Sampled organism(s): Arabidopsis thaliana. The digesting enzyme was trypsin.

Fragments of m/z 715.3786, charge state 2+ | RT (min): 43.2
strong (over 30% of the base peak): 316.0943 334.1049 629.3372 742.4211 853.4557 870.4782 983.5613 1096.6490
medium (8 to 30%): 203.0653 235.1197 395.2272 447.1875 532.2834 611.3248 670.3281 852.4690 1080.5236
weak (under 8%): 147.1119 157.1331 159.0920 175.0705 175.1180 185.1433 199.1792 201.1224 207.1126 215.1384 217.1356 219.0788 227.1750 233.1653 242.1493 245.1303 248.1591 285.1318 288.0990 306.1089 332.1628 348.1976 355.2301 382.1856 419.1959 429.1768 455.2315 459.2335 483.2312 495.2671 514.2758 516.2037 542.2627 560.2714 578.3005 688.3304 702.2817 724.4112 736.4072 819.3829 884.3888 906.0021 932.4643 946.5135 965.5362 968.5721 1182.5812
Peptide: DSMLLQLPHFTK
Confidence in the match: 99%
PTMs: none | Theoretical neutral mass: 1428.7435 Da | Backbone bonds with an ion: 10 of 11 | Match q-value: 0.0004 | Neutral mass: 1428.743 Da | Order not fixed by the main ion series: D1-S2
Identified fragments:
y5	629.3372
y8	983.5613
b3-H2O	316.0943
b3	334.1049
y7	870.4782
y6	742.4211
y7-NH3	853.4557
y9	1096.6490
b4	447.1875
int(PH)	235.1197
y3	395.2272
y4	532.2834
y7-H2O	852.4690
y5-H2O	611.3248
b2	203.0653
int(ML-CO)	217.1356
int(PHF)	382.1856
y2	248.1591
int(HF)	285.1318
int(LQ)	242.1493
b5	560.2714
b5-H2O	542.2627
int(LLQ)	355.2301
a3	306.1089
int(LL-CO)	199.1792
int(ML)	245.1303
a2	175.0705
y1	147.1119
b6	688.3304
int(LL)	227.1750
int(PHFT)	483.2312
b4-H2O	429.1768
a4	419.1959
y6-H2O	724.4112
y4-H2O	514.2758
int(SM)	219.0788
int(SML)	332.1628
int(LPHF)	495.2671
b10	1182.5812